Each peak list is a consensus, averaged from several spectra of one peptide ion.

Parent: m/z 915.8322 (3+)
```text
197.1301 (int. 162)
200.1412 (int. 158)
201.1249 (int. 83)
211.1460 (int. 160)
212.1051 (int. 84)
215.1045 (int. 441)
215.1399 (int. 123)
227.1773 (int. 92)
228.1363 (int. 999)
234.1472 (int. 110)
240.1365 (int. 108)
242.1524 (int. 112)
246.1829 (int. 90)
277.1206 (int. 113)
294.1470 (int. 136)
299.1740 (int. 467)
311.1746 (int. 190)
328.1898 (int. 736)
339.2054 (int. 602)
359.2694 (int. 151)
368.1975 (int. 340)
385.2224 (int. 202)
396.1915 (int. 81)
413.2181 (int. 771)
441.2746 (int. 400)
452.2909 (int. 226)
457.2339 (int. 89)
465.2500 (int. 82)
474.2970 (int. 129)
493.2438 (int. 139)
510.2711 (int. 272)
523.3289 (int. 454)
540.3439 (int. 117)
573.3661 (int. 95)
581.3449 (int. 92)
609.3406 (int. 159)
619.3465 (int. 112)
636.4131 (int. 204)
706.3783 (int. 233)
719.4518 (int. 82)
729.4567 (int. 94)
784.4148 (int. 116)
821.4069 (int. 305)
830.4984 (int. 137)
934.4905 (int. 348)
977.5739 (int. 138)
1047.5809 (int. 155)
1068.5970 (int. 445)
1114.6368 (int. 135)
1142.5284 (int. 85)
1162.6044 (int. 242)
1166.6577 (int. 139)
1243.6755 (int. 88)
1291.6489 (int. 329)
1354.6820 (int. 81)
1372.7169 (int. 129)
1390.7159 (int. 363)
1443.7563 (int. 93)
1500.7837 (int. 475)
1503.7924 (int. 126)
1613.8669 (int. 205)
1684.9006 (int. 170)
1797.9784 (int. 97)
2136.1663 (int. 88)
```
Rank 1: (cm)-LGANPVPLQLAIGAEEHFTGVVDLVK (99%)
Chemical formula: C125H201N31O38
Matched intensity: 41%
Organism: Escherichia coli
Matched peaks: 201.1249 -> a2; 242.1524 -> int(AIG); 246.1829 -> y2; 311.1746 -> int(NPV); 328.1898 -> int(VDL); 339.2054 -> int(PLQ); 359.2694 -> y3; 396.1915 -> b4-18; 452.2909 -> int(PLQL); 474.2970 -> y4; 493.2438 -> b5-18; 523.3289 -> int(PLQLA); 573.3661 -> y5; 636.4131 -> int(PLQLAI); 729.4567 -> y7; 830.4984 -> y8; 977.5739 -> y9; 1068.5970 -> y20^2; 1114.6368 -> y10; 1166.6577 -> y22^2; 1243.6755 -> y11; 1372.7169 -> y12; 1443.7563 -> y13; 1500.7837 -> y14; 1613.8669 -> y15; 1684.9006 -> y16; 1797.9784 -> y17; 2136.1663 -> y20

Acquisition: The material is from Escherichia coli. Peptides were fragmented with HCD.